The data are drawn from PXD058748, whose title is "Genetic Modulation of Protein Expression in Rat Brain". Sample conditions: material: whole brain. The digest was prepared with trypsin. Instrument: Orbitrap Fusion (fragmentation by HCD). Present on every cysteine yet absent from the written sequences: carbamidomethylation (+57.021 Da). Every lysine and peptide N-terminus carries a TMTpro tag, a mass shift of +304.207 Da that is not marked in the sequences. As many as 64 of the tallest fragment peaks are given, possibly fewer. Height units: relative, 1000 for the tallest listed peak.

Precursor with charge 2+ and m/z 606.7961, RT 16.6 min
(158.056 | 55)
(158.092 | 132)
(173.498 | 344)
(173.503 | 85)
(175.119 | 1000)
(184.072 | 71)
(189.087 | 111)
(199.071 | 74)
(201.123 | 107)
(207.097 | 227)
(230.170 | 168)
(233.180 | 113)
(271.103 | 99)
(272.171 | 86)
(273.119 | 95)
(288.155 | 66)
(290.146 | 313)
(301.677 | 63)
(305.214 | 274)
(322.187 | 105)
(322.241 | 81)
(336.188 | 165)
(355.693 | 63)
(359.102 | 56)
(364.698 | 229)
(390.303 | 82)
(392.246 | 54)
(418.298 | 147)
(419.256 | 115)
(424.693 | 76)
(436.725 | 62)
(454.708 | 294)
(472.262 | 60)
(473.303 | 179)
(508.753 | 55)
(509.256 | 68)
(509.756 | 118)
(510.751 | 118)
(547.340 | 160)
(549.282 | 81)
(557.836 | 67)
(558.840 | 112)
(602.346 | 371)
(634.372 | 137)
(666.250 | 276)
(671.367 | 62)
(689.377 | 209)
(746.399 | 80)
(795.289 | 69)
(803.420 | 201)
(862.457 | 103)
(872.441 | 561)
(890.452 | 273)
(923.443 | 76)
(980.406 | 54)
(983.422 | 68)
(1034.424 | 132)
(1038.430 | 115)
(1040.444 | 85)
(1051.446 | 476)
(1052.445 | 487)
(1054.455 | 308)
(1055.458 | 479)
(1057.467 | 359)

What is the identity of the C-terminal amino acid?
That is arginine (R).

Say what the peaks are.
175.119 is y1 +R, 290.146 is y2 +D, 666.250 is y5 +SCE, 795.289 is y6 +E, 418.298 is b1 +L, 547.340 is b2 +E, 634.372 is b3 +S, 923.443 is b5 +CE, 158.092 is y1-NH3, 273.119 is y2-NH3, 390.303 is a1, 305.214 is tag ion

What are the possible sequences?
LESCEDR (confidence 0.95)

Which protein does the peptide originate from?
Dystonin (Dst, A0A8I5ZQD4), residues 1256 to 1262.

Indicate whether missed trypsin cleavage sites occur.
There are none.